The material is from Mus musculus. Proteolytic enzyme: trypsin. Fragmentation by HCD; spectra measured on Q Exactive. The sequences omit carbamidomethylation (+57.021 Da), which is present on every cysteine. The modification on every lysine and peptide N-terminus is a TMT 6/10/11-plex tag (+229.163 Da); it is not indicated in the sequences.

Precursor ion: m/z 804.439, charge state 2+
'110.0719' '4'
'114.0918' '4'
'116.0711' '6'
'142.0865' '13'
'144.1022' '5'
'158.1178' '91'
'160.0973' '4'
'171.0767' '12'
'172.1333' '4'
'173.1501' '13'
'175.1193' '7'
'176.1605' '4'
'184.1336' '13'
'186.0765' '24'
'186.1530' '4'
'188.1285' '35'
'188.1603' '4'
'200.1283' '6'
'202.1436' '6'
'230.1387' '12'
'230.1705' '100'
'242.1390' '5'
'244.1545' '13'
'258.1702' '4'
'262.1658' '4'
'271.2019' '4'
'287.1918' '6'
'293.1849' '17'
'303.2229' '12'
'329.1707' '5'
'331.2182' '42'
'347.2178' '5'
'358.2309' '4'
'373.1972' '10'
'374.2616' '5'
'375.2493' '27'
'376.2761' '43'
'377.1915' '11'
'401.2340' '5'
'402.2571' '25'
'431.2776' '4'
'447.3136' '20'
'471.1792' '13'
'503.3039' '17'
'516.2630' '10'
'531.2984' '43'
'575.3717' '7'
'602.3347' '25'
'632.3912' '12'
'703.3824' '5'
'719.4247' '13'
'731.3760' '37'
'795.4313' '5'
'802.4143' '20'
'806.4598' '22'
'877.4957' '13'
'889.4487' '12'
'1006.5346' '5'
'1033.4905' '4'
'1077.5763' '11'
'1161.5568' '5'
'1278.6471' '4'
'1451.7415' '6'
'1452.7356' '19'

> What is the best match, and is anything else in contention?
TAEAEASSGGAAK
ID confidence: 99%
Other candidates: -

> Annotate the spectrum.
230.17 is tag ion, 303.22 is a1, 331.22 is b1, 374.26 is a2, 376.28 is y1, 402.26 is b2, 447.31 is y2, 503.30 is a3, 531.30 is b3, 575.37 is y4, 602.33 is b4, 632.39 is y5, 703.38 is a5, 719.42 is y6, 731.38 is b5, 795.43 is p-H2O²⁺, 802.41 is b6, 806.46 is y7, 877.50 is y8, 889.45 is b7, 1006.53 is y9, 1033.49 is b9, 1077.58 is y10, 1161.56 is b11